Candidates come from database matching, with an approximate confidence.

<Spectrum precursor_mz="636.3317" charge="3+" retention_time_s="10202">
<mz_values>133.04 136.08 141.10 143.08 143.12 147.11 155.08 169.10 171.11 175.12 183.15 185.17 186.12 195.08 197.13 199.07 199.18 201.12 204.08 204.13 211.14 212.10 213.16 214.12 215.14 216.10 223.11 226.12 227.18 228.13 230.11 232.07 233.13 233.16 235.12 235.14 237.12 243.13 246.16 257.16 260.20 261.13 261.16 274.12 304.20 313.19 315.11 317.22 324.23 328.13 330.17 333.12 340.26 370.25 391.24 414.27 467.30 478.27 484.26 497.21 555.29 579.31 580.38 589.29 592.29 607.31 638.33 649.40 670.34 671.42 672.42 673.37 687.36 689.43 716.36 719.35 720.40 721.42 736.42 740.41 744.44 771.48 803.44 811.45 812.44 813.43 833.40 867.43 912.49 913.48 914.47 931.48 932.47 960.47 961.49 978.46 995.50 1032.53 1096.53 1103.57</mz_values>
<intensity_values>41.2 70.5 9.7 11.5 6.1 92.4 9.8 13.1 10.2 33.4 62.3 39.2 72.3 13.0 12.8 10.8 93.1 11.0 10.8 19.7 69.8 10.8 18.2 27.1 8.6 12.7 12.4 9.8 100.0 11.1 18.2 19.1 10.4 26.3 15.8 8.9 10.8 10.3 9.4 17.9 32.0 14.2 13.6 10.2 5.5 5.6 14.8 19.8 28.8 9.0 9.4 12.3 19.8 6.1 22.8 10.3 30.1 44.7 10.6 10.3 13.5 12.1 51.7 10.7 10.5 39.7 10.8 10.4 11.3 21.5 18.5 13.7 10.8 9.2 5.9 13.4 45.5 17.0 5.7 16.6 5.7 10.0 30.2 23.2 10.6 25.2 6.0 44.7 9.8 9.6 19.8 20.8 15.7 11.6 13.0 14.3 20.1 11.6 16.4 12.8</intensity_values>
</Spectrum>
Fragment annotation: 147.11 -> y1+ +K | 260.20 -> y2+ +I | 391.24 -> y3+ +M | 478.27 -> y4+ +S | 607.31 -> y5+ +E | 720.40 -> y6+ +L | 867.43 -> y7+ +M[Oxidation] | 995.50 -> y8+ +Q | 1096.53 -> y9+ +T | 257.16 -> b3+ +AGK | 467.30 -> b5+ +PI | 580.38 -> b6+ +I | 740.41 -> b7+ +C[Carbamidomethyl] | 811.45 -> b8+ +A | 912.49 -> b9+ +T | 589.29 -> y5-H2O+ | 803.44 -> y7-CH4SO+ | 978.46 -> y8-NH3+ | 1032.53 -> y9-CH4SO+ | 1103.57 -> y10-CH4SO+ | 169.10 -> b4-NH3++ | 315.11 -> int C[Carbamidomethyl]AT-H2O | 324.23 -> int PII | 333.12 -> int C[Carbamidomethyl]AT | 484.26 -> int PIIC[Carbamidomethyl] | 555.29 -> int PIIC[Carbamidomethyl]A | 133.04 -> C(cam) immonium
Assignment: AGKPIIC[Carbamidomethyl]ATQM[Oxidation]LESMIK, secure, 99%
Formula: C81H143N21O25S3
Mass error: +0.3 ppm
Explained intensity: 35%
Protein match: Pyruvate kinase (PKM, A0A674HRJ9)
Position in protein: 364-380
Organism: Taeniopygia guttata
Measured neutral mass: 1905.973 Da
Residues whose order the peaks leave open: A1-K3, P4-I5

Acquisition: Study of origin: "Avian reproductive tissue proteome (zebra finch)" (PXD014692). Taxonomy: Taeniopygia guttata. Sample conditions: run type: fraction series; extract: RIPA buffer protein extract, SDS-PAGE in-gel tryptic digest. The proteins had been digested by trypsin. Mass spectrometer: Q Exactive. Fragmentation method: HCD.